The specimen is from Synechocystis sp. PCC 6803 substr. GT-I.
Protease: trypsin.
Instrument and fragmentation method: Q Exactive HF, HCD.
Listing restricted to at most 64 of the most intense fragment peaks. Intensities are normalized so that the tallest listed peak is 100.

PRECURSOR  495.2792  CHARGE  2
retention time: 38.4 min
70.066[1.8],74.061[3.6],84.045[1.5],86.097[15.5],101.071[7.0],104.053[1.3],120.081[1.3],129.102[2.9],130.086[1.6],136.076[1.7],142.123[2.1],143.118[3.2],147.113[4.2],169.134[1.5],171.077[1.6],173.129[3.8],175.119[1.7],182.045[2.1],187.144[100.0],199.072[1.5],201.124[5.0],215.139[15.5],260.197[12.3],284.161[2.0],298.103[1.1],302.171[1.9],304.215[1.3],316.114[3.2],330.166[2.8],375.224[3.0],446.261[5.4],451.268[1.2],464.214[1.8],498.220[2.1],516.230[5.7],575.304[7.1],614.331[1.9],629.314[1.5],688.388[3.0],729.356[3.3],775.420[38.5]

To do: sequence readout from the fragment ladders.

The precursor m/z of 495.2792 at charge 2+ translates to a neutral mass of 988.544 Da.

y ladder (C-terminus first), start = water + proton (19.018):
y1 147.113: +128.095 = K
y2 260.197: +113.084 = L/I
y3 375.224: +115.027 = D
y4 446.261: +71.037 = A
y5 575.304: +129.043 = E
y6 688.388: +113.084 = L/I
y7 775.420: +87.032 = S
End of the y ladder to MH+: 214.13 = a gap, perhaps L/I + T

The b series goes from the N-terminus, and its starting value is a proton (1.007):
b2 215.139: +214.132 = a gap, perhaps L/I + T
b3 302.171: +87.032 = S

These singly charged ions give only part of the sequence: <214.132>SLEADLK. Mass does not tell L from I, so L stands for either.

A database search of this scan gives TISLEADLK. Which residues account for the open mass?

214.132 = TI (calculated 214.132)
Total: 988.544 Da calculated, 988.544 Da from the precursor.

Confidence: secure, 99%
Interpreted peaks:
74.061: a1
84.045: E-18 immonium
86.097: L/I immonium
129.102: y1-18
130.086: y1-17
147.113: y1
173.129: int. IS-28
187.144: a2
201.124: int. IS
215.139: b2
260.197: y2
284.161: b3-18
298.103: int. EAD-18
302.171: b3
316.114: int. EAD
330.166: int. SLE
375.224: y3
446.261: y4
575.304: y5
688.388: y6
775.420: y7